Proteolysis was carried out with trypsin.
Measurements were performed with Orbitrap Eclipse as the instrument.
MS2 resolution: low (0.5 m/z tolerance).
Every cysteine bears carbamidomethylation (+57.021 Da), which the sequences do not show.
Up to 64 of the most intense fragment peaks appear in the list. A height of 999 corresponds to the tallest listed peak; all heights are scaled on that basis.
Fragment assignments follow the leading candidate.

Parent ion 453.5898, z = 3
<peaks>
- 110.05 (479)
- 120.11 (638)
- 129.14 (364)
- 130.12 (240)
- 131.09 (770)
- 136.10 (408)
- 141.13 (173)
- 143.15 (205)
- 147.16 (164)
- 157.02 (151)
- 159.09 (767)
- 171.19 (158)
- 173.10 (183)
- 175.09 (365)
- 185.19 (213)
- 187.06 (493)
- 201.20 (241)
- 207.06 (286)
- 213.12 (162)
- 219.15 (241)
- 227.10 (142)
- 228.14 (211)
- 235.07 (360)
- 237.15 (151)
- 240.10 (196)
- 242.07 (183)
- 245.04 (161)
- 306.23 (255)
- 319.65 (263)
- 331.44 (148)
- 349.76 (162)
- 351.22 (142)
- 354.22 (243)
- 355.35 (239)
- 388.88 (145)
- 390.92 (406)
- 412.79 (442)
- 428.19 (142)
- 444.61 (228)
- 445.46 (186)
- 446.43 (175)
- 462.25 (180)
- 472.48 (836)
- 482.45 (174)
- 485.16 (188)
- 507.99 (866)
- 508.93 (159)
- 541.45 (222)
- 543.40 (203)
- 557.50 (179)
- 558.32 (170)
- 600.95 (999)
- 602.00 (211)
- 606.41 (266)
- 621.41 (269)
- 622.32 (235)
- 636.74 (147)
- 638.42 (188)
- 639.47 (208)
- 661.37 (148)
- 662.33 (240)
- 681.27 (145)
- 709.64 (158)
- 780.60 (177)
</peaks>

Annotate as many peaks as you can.
131.09	a2+
136.10	immonium Y
141.13	b2-H2O+
159.09	b2+
175.09	y1+
228.14	b3-H2O+
390.92	y7++
472.48	y8++
507.99	y9++
541.45	y4+
557.50	y10++
600.95	y11++
621.41	y5-NH3+
638.42	y5+
709.64	y6+
780.60	y7+

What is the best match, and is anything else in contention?
SASVAYAAPPLRR
Est. probability: 0.99

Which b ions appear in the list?
b2.

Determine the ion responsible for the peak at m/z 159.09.
Ion b2+ is the peak at m/z 159.09: the first 2 residues (SA), charge 1+.

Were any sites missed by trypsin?
Missed sites: 1, after R12.

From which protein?
Uncharacterized protein (TGME49_270975, S8F4P9), residues 526 to 538.